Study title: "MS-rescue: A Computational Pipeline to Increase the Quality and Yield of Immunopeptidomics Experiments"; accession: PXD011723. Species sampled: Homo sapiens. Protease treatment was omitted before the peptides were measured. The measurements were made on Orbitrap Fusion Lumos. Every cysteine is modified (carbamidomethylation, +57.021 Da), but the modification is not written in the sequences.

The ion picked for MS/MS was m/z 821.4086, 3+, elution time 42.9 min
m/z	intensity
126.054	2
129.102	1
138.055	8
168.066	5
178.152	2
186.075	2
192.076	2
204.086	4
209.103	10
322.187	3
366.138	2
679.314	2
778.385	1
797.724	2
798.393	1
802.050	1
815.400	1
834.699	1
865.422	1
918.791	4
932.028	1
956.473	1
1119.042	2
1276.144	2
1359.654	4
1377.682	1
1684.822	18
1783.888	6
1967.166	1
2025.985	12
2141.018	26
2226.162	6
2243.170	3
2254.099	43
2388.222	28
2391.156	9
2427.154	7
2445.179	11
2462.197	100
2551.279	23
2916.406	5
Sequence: AHLDNQVPVESPRAISRTNEND, 90%
Monoisotopic mass: 2461.1946 Da | Explained intensity: 65% | Cleavages seen: 8 of 21 | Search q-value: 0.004 | Protein: Small ribosomal subunit protein mS29 (DAP3, P51398) | Organism: Homo sapiens | Precursor neutral mass: 2461.204 Da | Residues the ladder does not order: P8-E10, S11-D22
Annotation:
b2 209.103
b3 322.187
b6 679.314
b7 778.385
y21^3+ 797.724
prec-H2O^3+ 815.400
y17^2+ 956.473
y20-NH3^2+ 1119.042
y12 1359.654
y15 1684.822
y16 1783.888
y18 2025.985
y19 2141.018
y20 2254.099
y21 2391.156
prec 2462.197